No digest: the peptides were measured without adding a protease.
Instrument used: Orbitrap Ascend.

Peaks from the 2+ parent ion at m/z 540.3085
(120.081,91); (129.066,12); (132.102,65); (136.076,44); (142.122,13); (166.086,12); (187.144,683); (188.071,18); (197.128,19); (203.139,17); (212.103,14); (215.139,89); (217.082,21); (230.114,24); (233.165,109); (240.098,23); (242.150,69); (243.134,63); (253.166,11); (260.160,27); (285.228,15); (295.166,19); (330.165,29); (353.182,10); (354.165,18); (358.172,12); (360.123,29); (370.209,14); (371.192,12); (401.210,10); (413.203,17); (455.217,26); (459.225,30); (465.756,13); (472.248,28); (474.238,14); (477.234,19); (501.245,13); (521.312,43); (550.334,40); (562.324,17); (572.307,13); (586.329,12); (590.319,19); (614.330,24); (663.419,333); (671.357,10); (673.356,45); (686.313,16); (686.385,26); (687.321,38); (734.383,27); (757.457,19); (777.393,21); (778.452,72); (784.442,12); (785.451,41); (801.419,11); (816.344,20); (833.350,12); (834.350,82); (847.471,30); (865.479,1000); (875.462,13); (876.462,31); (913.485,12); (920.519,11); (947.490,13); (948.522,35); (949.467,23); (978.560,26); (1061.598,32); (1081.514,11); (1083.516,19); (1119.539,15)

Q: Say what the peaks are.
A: y1+ (132.102), y2+ (295.166), y4+ (550.334), y5+ (663.419), y6+ (778.452), y7+ (865.479), y8+ (978.560), b2+ (215.139), b6+ (686.385), b7+ (785.451), b8+ (948.522), y7-H2O+ (847.471), b2-H2O+ (197.128), b8-H2O++ (465.756), a2+ (187.144), a7+ (757.457), a8+ (920.519), internal SDLR (472.248), immonium Y (136.076)

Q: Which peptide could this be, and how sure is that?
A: TLSDLRVYL
Estimated confidence: very strong, 99%